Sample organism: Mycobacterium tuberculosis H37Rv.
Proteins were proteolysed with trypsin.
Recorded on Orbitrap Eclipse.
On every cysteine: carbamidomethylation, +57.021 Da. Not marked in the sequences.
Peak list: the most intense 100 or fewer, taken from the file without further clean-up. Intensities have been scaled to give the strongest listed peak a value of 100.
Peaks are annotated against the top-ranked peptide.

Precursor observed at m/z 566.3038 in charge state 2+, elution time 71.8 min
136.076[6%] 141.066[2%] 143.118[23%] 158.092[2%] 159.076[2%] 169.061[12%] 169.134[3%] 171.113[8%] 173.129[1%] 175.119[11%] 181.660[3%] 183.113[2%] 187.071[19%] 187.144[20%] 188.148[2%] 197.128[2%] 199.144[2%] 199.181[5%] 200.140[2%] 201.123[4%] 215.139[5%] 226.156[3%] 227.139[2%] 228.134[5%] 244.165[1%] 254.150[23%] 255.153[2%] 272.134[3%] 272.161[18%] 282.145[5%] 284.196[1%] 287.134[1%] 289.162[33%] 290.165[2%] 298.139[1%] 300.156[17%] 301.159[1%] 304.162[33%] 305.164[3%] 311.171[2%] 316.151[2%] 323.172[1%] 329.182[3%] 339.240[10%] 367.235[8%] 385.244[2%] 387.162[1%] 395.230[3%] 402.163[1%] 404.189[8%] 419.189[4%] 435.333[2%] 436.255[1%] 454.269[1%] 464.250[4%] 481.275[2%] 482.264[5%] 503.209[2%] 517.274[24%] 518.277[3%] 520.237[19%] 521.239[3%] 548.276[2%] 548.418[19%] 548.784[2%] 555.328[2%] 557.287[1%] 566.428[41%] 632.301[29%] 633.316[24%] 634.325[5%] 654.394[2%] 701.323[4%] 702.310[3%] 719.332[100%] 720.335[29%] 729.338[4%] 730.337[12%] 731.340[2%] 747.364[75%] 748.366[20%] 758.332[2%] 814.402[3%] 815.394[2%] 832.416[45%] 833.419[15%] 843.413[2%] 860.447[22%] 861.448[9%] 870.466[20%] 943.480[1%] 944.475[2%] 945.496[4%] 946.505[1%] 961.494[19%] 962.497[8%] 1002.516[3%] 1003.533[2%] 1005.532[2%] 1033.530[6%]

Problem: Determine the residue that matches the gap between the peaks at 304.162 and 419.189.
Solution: Between the peaks lies a gap of 115.027, matching aspartate (D), for which the residue mass is 115.027.

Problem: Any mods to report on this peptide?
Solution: No, nothing to report.

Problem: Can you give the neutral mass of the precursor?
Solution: First m/z − 1.00728, then × 2: 1130.593 Da.

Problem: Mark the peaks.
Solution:
  143.118 a2
  158.092 y1-17
  171.113 b2
  175.119 y1
  244.165 a3
  254.150 b3-18
  255.153 b3-18 iso1
  272.161 b3
  287.134 y2-17
  304.162 y2
  305.164 y2 iso1
  311.171 int. TIN-18
  329.182 int. TIN
  367.235 b4-18
  385.244 b4
  402.163 y3-17
  419.189 y3
  481.275 b5-18
  482.264 b5-17
  503.209 y4-17
  520.237 y4
  521.239 y4 iso1
  633.316 y5
  634.325 y5 iso1
  730.337 y6-17
  731.340 y6-17 iso1
  747.364 y6
  748.366 y6 iso1
  843.413 y7-17
  860.447 y7
  861.448 y7 iso1
  943.480 y8-18
  944.475 y8-17
  961.494 y8
  962.497 y8 iso1

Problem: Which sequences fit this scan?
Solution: GLTINLTDER - 0.99
Another precursor seems to contribute: EGLLSDIDNR (2+, m/z 566.29): b2 187.071, y2 289.162, b3 300.156, y3 404.189, y4 517.274, y5 632.301, y6 719.332, y7 832.416, y8 945.496, y9 1002.516